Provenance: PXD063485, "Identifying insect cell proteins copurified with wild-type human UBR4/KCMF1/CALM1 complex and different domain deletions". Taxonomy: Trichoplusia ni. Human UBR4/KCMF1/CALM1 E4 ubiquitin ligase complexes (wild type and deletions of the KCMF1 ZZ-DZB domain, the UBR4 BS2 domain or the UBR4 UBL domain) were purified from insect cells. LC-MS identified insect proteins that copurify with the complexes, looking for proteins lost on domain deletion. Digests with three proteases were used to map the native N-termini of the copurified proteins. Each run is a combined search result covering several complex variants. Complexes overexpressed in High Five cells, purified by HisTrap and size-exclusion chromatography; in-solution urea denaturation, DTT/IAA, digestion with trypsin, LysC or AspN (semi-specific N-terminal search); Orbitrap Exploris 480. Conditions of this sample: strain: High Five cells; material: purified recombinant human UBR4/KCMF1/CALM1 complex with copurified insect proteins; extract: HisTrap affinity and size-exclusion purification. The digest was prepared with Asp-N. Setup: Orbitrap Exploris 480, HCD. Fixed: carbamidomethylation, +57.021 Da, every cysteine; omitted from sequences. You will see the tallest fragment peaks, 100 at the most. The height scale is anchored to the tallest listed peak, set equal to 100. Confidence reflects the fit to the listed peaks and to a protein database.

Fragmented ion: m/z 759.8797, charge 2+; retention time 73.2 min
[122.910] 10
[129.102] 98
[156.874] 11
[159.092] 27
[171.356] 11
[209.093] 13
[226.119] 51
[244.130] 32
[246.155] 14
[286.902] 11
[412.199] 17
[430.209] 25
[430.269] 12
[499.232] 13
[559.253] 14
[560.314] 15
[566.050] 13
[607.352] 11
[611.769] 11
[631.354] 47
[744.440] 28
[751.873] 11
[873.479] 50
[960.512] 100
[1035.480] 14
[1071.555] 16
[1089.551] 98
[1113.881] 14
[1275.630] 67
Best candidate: DKWESEIASNIRA
Match probability: 0.99
Modified residues: none | Precursor mass error: -1.7 ppm | Intensity explained: 70% | Bond coverage: 8 of 12 | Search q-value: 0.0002 | Protein match: NADH-ubiquinone oxidoreductase subunit 8-like (LOC113494795, A0A7E5VL98) | Location: 205-217 | Protein's organism: Trichoplusia ni | Residues whose order the peaks leave open: D1-K2, S9-I11, R12-A13
Interpreted peaks:
  159.09 Imm-W
  226.12 b2-H2O
  244.13 b2
  246.16 y2
  412.20 b3-H2O
  430.21 b3
  559.25 b4
  560.31 y5
  631.35 y6
  744.44 y7
  873.48 y8
  960.51 y9
  1071.56 y10-H2O
  1089.55 y10
  1275.63 y11